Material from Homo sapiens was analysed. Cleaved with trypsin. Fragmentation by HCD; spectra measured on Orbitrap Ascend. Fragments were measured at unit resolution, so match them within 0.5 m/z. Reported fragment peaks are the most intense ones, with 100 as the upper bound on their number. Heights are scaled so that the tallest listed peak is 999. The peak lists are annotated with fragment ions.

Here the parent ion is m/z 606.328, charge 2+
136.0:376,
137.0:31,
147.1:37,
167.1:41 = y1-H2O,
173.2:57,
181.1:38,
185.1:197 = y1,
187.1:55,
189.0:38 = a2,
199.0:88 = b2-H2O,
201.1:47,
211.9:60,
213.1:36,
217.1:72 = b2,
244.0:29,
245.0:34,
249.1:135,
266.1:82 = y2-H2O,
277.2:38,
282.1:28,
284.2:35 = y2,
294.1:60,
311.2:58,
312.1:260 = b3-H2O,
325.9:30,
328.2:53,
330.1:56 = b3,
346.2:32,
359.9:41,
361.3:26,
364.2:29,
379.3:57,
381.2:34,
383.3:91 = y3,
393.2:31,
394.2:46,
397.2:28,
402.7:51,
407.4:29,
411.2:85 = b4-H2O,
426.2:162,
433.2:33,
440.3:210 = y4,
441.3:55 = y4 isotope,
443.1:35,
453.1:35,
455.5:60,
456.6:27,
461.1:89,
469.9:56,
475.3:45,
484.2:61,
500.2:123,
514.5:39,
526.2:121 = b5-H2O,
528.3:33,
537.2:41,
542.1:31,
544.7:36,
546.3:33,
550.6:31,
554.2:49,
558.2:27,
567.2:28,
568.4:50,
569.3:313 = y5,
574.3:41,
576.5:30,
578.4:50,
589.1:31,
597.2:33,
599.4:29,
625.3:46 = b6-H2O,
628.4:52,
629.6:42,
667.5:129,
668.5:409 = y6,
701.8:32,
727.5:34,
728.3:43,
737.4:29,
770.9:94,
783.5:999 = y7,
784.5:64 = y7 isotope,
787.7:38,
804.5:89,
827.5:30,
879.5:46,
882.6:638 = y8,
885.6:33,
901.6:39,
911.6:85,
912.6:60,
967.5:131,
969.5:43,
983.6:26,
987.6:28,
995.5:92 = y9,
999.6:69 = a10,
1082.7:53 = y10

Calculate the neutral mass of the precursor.
The value is 1210.641 Da, the product of (m/z − 1.00728) and 2.

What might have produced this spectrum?
ESIVDVEGVVR(+10.01) - 99%